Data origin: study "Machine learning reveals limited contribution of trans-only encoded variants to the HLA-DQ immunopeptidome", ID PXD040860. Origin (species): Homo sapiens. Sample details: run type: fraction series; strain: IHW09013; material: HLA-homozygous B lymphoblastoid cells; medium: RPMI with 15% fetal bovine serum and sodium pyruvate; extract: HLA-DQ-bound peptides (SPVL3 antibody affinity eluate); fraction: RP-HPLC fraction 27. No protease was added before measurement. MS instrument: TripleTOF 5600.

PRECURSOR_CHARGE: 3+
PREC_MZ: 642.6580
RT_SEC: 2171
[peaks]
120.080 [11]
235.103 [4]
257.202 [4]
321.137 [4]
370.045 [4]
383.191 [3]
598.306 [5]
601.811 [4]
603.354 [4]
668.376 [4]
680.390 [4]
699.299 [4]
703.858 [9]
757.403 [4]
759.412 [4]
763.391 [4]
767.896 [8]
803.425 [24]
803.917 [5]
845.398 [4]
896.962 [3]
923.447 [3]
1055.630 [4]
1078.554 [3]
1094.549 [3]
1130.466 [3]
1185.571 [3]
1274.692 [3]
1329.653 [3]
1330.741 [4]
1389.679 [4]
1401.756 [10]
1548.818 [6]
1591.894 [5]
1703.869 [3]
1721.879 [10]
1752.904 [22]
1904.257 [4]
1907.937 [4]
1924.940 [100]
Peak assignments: 120.080 = immonium F, 321.137 = b2, 703.858 = y12++, 767.896 = y13++, 803.425 = y14++, 803.917 = b13++, 896.962 = b15++, 1389.679 = y12-NH3, 1703.869 = b14-H2O, 1721.879 = b14, 1752.904 = y15
Proposed peptide: (+42.01)-MFAKATRNFLREVDAD - 99%
Molecular formula: C84H132N24O26S; Error: +2.9 ppm; Intensity explained: 32%; Bonds covered: 7 of 15; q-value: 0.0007; Taxon: Homo sapiens; Neutral mass: 1924.952 Da; Residues the ladder does not order: A5-V13